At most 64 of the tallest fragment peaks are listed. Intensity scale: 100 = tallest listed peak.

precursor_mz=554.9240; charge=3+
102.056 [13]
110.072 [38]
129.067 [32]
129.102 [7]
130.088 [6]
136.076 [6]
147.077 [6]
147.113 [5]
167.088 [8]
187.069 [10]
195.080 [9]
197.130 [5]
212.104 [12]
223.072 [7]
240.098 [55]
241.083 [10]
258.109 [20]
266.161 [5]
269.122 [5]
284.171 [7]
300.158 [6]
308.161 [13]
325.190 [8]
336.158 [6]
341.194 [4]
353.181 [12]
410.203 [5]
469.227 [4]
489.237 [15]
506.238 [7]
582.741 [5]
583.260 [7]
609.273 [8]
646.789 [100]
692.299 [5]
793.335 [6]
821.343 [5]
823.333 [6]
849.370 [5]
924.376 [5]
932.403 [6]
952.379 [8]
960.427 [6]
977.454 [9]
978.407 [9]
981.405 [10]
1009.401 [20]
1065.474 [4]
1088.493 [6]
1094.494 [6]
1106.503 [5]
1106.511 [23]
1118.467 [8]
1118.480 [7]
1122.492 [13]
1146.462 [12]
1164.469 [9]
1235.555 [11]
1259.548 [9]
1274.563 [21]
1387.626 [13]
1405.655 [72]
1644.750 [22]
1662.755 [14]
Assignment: EQLGEEGYREMGHK
Posterior probability: 0.99
Competing matches: -
Mods: none; Bond coverage: 8 of 13; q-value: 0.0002; Precursor neutral mass: 1661.750 Da; Residues whose order the peaks leave open: E1-Q2, G7-M11
Assignments: y1 (147.113), y2 (284.171), y3 (341.194), y8 (977.454), y8++ (489.237), y9 (1106.503), y10 (1235.555), y11++ (646.789), y12 (1405.655), b2 (258.109), y1-H2O (129.102), y1-NH3 (130.088), y2-H2O (266.161), y5-H2O (583.260), y8-NH3 (960.427), y9-H2O (1088.493), y10-H2O++ (609.273), y11-H2O (1274.563), y12-H2O (1387.626), b2-H2O (240.098), b2-NH3 (241.083), b3-H2O (353.181), b4-H2O (410.203), a1 (102.056), prec (1662.755), LGE internal (300.158), EGYR internal (506.238), H immonium (110.072), Y immonium (136.076)

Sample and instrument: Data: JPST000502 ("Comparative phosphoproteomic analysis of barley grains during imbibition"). Protein digestion was performed with trypsin. MS used: TripleTOF 5600.